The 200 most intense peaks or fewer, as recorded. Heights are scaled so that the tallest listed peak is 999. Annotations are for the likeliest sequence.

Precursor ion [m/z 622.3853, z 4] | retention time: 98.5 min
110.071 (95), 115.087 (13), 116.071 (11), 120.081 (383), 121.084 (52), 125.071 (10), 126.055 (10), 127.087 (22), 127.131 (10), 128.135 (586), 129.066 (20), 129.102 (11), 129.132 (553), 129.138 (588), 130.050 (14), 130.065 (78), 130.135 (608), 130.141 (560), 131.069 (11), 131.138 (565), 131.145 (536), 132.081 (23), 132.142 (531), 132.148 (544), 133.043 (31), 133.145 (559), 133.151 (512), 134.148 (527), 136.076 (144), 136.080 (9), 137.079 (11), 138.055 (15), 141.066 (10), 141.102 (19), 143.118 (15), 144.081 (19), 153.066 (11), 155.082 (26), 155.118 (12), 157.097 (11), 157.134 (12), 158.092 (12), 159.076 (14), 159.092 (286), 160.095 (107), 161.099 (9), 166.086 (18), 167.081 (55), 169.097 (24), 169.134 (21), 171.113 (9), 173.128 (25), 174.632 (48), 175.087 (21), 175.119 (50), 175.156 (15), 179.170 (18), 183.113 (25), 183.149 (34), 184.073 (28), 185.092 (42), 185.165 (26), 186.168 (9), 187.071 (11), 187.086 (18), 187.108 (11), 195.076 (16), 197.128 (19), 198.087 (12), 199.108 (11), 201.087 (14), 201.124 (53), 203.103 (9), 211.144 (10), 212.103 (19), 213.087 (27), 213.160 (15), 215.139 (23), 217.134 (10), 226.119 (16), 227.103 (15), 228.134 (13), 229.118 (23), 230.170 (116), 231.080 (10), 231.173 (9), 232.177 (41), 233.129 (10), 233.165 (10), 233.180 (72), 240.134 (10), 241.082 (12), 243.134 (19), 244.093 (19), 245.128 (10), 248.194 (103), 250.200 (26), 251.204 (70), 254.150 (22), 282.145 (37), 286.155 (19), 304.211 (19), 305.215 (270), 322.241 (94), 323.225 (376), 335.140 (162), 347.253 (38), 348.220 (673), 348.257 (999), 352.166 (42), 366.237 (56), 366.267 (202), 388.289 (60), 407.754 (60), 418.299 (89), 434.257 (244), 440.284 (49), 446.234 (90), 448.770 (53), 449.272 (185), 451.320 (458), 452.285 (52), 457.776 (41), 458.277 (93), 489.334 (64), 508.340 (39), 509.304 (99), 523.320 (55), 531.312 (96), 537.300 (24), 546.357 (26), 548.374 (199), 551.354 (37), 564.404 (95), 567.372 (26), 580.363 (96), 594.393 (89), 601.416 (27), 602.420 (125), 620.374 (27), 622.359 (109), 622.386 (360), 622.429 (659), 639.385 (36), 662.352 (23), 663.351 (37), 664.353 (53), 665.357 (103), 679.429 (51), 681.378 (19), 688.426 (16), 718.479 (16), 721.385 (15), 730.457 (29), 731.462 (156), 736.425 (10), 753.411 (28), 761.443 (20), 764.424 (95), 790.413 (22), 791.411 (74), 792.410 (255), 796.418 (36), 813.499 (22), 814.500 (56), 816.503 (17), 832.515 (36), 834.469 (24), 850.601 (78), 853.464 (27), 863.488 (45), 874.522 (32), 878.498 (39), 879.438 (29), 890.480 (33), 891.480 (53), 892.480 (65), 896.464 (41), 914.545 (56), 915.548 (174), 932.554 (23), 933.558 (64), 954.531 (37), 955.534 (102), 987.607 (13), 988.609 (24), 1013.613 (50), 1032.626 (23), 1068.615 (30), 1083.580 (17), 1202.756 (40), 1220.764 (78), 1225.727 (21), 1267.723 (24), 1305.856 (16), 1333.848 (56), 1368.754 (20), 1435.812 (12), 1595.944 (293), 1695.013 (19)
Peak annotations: 120.081 Imm-F, 121.084 Imm-F isotope, 127.131 reporter ion, 128.135 reporter ion, 129.132 reporter ion, 129.138 reporter ion, 130.135 reporter ion, 130.141 reporter ion, 131.138 reporter ion, 131.145 reporter ion, 132.142 reporter ion, 132.148 reporter ion, 133.145 reporter ion, 133.151 reporter ion, 134.148 reporter ion, 159.092 Imm-W, 305.215 cleaved tag, 418.299 b1, 451.320 y1, 567.372 b4^2, 580.363 y2, 622.386 precursor^4, 679.429 y3, 761.443 y10-H2O^2, 850.601 b2, 988.609 y6-H2O, 1202.756 b5-H2O, 1220.764 b5, 1305.856 a6, 1333.848 b6, 1595.944 b8, 1695.013 b9
Assignment: [TMTpro]-LK[TMTpro]PWSLFDVLVEK[TMTpro], 0.99
PTMs: a TMTpro tag on the N-terminus, a TMTpro tag on K2 and a TMTpro tag on K13; Molecular formula: C101[13C]21H195N19[15N]6O28; Calculated monoisotopic mass: 2485.5130 Da; Matched intensity: 49%; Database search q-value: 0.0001; Protein match: non-specific serine/threonine protein kinase (Srpk2, A0A8I6GM61); Position in protein: 795-807; Protein's organism: Rattus norvegicus; Precursor neutral mass: 2485.512 Da; Order not fixed by the main ion series: P3-W4, F7-D8

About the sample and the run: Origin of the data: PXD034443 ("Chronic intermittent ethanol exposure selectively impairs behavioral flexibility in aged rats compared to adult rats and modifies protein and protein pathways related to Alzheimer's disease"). The biological material was derived from Rattus norvegicus. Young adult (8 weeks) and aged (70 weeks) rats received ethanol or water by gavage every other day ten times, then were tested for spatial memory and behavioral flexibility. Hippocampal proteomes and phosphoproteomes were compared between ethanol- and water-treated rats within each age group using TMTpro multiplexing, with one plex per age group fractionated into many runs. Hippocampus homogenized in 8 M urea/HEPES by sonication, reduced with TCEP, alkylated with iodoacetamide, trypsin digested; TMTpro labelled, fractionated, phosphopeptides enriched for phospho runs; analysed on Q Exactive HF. Experimental condition: material: hippocampus; time: aged (70 weeks old at start); tmt mix: ethanol gavage and water gavage rats; fraction: 3. The proteins had been digested by trypsin. What were the spectra measured on? Q Exactive HF.